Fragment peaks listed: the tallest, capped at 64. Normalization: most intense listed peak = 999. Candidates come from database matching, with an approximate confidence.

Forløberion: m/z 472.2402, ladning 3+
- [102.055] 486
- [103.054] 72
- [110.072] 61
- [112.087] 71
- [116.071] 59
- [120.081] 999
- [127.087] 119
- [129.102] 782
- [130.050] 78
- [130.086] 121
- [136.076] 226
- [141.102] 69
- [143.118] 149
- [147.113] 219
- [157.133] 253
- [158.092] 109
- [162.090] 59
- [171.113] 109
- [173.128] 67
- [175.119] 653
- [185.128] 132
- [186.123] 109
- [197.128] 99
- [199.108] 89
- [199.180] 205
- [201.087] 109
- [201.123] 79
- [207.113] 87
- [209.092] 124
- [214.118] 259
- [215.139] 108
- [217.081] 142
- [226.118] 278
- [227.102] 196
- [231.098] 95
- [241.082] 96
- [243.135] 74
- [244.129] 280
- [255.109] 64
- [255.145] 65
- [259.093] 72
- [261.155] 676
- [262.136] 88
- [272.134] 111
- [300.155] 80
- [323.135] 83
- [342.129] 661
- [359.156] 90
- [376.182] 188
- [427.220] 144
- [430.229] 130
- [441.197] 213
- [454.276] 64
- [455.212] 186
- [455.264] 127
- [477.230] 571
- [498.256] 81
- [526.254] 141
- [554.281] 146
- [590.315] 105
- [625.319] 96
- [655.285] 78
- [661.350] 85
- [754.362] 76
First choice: VPEDLAEAITDNK (0.99)
Mods: none
Chemical formula: C60H99N15O24
Precursor mass error: +0.0 ppm
Bond coverage: 10 of 12
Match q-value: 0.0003
Peak assignments: [(102.055, "immonium E"), (129.102, "y1-H2O"), (130.086, "y1-NH3"), (147.113, "y1"), (197.128, "b2"), (244.129, "y2-NH3"), (261.155, "y2"), (300.155, "internal DLA"), (342.129, "internal PED"), (359.156, "y3-NH3"), (376.182, "y3"), (441.197, "b4"), (455.212, "internal PEDL"), (477.230, "y4"), (526.254, "internal PEDLA"), (554.281, "b5"), (590.315, "y5"), (625.319, "b6"), (661.350, "y6"), (754.362, "b7")]

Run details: Proteolysis was carried out with trypsin. How were the ions fragmented? By HCD.